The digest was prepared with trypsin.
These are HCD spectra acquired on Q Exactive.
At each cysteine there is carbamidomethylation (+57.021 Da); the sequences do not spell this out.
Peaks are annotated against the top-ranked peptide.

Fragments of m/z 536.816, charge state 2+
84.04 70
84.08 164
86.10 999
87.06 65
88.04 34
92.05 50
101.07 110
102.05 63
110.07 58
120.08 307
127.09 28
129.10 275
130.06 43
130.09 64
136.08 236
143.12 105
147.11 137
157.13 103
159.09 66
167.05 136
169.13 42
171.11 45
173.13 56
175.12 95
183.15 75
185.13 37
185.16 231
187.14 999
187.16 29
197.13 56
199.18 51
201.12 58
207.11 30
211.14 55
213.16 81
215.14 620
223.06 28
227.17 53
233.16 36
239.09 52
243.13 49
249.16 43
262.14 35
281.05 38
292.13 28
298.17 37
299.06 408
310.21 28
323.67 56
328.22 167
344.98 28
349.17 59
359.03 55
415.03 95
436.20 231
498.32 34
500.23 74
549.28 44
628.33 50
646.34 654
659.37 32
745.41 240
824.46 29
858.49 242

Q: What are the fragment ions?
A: y1 (147.11); y2 (262.14); y3 (349.17); y4 (436.20); y5 (549.28); y6 (646.34); y6^2+ (323.67); y7 (745.41); y8 (858.49); b2 (215.14); b3 (328.22); y1-H2O (129.10); y1-NH3 (130.09); y6-H2O (628.33); b2-H2O (197.13); b3-H2O (310.21); a2 (187.14); int IS-CO (173.13); int PI-CO (183.15); int LV-CO (185.16); int LL-CO (199.18); int IS (201.12); int PI (211.14); int LV (213.16); int LL (227.17); int PIS (298.17); imm(K-NH3) (84.08); imm(L/I) (86.10); imm(D) (88.04)

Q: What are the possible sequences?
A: TLLVPISSDK 0.99

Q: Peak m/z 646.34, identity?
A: Ion y6 is the peak at m/z 646.34: the last 6 residues (PISSDK), charge 1+.

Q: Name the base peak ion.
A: m/z 86.10 represents imm(L/I), namely the immonium ion of leucine or isoleucine.